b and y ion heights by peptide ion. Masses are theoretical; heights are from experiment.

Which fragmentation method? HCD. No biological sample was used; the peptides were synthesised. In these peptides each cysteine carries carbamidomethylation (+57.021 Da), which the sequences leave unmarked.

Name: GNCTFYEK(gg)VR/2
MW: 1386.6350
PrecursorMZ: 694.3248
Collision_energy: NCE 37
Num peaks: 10
172.072 20 b2
175.119 47 y1
274.187 12 y2
332.102 15 b3
516.325 36 y3
645.368 52 y4
808.431 99 y5
955.500 100 y6
1056.547 66 y7
1216.578 13 y8

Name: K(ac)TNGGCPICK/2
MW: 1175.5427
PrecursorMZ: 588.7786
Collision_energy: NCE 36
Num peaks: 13
147.113 17 y1
272.160 22 b2
307.143 94 y2
386.203 4 b3
420.228 2 y3
500.246 4 b5
517.280 100 y4
660.277 7 b6
677.311 16 y5
734.332 11 y6
791.354 38 y7
905.397 56 y8
1006.444 30 y9

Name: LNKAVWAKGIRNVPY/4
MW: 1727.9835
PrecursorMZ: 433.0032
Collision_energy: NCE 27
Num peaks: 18
182.081 10 y1
228.134 4 b2
279.134 23 y2
356.229 1 b3
392.229 2 b7++
427.266 2 b4
451.270 21 b12+++
484.293 100 b13+++
509.296 2 y9++
516.644 6 b14+++
526.335 2 b5
539.307 6 y14+++
602.335 3 y10++
676.401 5 b12++
687.388 2 y12++
712.414 1 b6
725.936 2 b13++
783.451 2 b7

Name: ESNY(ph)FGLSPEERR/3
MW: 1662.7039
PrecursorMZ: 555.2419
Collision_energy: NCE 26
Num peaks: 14
166.114 2 y2++
175.119 2 y1
217.082 2 b2
230.635 2 y3++
331.220 3 y2
343.683 12 y5++
387.199 42 y6++
443.741 9 y7++
472.251 80 y8++
545.786 100 y9++
667.300 38 y10++
686.358 2 y5
724.322 23 y11++
767.838 11 y12++

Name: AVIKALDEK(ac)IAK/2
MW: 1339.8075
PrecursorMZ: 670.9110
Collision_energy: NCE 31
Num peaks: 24
147.113 11 y1
171.113 29 b2
218.150 19 y2
284.197 12 b3
331.234 8 y3
412.292 3 b4
483.329 15 b5
501.340 7 y4
505.798 3 b9++
529.316 47 y9++
585.858 36 y10++
596.413 5 b6
630.382 18 y5
635.392 4 y11++
711.440 7 b7
745.409 21 y6
840.483 13 b8
858.493 38 y7
929.530 100 y8
1010.588 10 b9
1057.625 46 y9
1123.672 5 b10
1170.709 17 y10
1194.709 4 b11

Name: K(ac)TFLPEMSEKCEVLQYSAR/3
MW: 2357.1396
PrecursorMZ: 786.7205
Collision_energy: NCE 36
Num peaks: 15
175.119 66 y1
272.160 75 b2
333.188 26 y3
419.229 92 b3
496.251 19 y4
624.310 63 y5
737.394 90 y6
836.462 32 y7
913.924 100 y15++
965.505 69 y8
1125.536 98 y9
1253.631 86 y10
1382.673 23 y11
1469.705 27 y12
1600.746 19 y13

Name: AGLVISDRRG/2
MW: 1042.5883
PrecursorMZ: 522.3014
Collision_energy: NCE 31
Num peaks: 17
129.066 7 b2
232.140 7 y2
242.150 50 b3
295.654 2 y5++
341.218 41 b4
352.196 5 y6++
388.242 100 y3
401.730 13 y7++
454.302 15 b5
458.272 8 y8++
484.785 13 b9++
486.783 10 y9++
503.268 2 y4
590.300 7 y5
656.361 17 b7
703.385 8 y6
802.453 2 y7

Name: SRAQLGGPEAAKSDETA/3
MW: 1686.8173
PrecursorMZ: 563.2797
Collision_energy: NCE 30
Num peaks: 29
191.103 28 y2
244.140 2 b2
307.174 2 b6++
335.685 6 b7++
384.212 5 b8++
443.236 20 b4
448.733 9 b9++
484.251 6 b10++
509.738 28 y10++
519.770 2 b11++
538.249 2 y11++
556.320 22 b5
613.342 36 b6
627.333 4 b13++
650.299 11 y6
670.363 100 b7
684.847 13 b14++
687.331 4 y14++
721.336 23 y7
749.368 39 b15++
792.373 25 y8
799.892 8 b16++
800.900 5 y16++
896.458 14 b9
921.416 7 y9
967.496 11 b10
1018.469 5 y10
1038.533 20 b11
1166.628 2 b12

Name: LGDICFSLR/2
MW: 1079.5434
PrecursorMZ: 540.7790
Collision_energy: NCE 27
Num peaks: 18
171.113 16 b2
175.119 7 y1
286.140 55 b3
288.203 4 y2
341.671 6 y5++
375.235 14 y3
398.213 6 y6++
399.224 8 b4
455.726 4 y7++
484.237 3 y8++
522.303 33 y4
559.254 4 b5
682.334 100 y5
706.323 1 b6
793.355 2 b7
795.418 24 y6
910.445 31 y7
967.467 58 y8

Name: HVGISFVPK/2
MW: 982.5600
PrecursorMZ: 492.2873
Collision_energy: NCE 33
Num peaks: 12
147.113 22 y1
237.135 33 b2
244.166 100 y2
294.156 5 b3
343.234 3 y3
407.240 9 b4
494.272 8 b5
577.334 2 y5
641.341 33 b6
740.409 25 b7
747.440 19 y7
846.508 7 y8